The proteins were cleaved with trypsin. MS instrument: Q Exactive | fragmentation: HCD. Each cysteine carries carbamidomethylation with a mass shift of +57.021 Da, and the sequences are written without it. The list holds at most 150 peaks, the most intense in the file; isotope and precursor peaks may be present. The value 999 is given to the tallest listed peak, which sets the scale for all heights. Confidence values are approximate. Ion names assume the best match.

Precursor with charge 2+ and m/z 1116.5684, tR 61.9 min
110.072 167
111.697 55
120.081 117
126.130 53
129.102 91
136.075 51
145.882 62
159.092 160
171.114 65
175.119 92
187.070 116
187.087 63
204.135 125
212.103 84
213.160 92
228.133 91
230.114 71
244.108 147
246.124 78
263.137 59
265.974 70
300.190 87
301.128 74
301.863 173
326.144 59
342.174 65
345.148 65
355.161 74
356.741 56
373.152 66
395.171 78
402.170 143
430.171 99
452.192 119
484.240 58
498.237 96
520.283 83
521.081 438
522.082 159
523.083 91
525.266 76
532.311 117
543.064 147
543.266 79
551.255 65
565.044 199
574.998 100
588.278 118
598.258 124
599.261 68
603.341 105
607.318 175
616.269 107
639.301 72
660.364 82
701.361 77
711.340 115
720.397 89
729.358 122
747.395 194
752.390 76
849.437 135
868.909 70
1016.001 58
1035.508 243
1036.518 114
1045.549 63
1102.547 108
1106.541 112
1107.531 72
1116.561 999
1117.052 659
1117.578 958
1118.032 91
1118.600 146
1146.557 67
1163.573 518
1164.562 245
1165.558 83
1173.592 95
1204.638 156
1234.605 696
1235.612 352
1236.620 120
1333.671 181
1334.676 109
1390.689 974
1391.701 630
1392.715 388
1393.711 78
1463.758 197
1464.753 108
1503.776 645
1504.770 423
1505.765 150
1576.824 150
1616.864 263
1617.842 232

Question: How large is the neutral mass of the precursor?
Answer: 2231.122 Da, obtained as 2 × (m/z − 1.00728).

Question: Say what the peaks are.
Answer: 263.137 [y(2) +PF], 520.283 [y(4) +TR], 607.318 [y(5) +S], 720.397 [y(6) +I], 849.437 [y(7) +E], 1035.508 [y(9) +GE], 1106.541 [y(10) +A], 1163.573 [y(11) +G], 1234.605 [y(12) +A], 1333.671 [y(13) +V], 1390.689 [y(14) +G], 1503.776 [y(15) +I], 752.390 [y(15)++], 1616.864 [y(16) +I], 244.108 [b(2) +GW], 301.128 [b(3) +G], 430.171 [b(4) +E], 616.269 [b(6) +SV], 729.358 [b(7) +I], 1146.557 [y(11)-NH3], 598.258 [b(6)-H2O], 711.340 [b(7)-H2O], 588.278 [a(6)], 701.361 [a(7)], 1116.561 [parent++], 171.114 [IG internal], 187.070 [GE internal], 213.160 [VI internal], 228.133 [GVA internal], 300.190 [SVI internal], 373.152 [WGE internal], 120.081 [imm. F], 159.092 [imm. W], 599.261 [b(6)-H2O M+1], 1036.518 [y(9) M+1], 1235.612 [y(12) M+1], 1236.620 [y(12) M+2], 1334.676 [y(13) M+1], 1391.701 [y(14) M+1], 1392.715 [y(14) M+2], 1393.711 [y(14) M+3], 1504.770 [y(15) M+1], 1505.765 [y(15) M+2]

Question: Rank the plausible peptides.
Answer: GWGESVIIGVAGAGEEISTRPF
Chance of being right: 99%
Next best: none found

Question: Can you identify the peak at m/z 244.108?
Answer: What appears at m/z 244.108 is b(2), namely the first 2 residues (GW), charge 1+.

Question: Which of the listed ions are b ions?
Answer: b2, b3, b4, b6 and b7.

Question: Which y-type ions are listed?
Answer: y2, y4, y5, y6, y7, y9, y10, y11, y12, y13, y14, y15 and y16.